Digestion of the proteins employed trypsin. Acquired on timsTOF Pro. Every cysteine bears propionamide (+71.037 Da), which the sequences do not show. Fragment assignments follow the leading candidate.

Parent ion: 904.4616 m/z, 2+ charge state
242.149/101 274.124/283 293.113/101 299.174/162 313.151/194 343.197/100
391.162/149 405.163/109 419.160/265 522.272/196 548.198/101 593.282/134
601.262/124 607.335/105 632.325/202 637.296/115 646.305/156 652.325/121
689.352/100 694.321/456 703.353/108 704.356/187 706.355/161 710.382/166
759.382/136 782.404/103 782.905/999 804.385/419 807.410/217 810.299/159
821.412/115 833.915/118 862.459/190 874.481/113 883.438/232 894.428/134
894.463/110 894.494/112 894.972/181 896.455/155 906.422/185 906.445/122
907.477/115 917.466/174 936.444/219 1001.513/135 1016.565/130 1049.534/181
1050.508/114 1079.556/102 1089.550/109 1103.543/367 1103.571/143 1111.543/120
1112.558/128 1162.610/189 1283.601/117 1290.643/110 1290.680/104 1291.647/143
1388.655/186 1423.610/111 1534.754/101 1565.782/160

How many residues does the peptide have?
Residue count: 17.

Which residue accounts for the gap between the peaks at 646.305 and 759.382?
Subtraction gives 113.077, which matches the residue mass of leucine or isoleucine (L/I) (113.084).

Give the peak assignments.
522.272: y4, 637.296: y5 +D, 694.321: y6 +G, 807.410: y7 +L, 936.444: y8 +E, 1049.534: y9 +L, 1162.610: y10 +L, 1291.647: y11 +E, 343.197: b4, 646.305: b7 +SSE, 759.382: b8 +L, 1001.513: b10 +LE, 1534.754: y14-H2O

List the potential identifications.
1. AALSSSELLELGDSLM(+15.99)R	almost certain
Another precursor seems to contribute: VQAMYIWIDGTGEGLR [z=2] - 689.352: y7, 706.355: b6, 804.385: y8, 917.466: y9, 1103.543: y10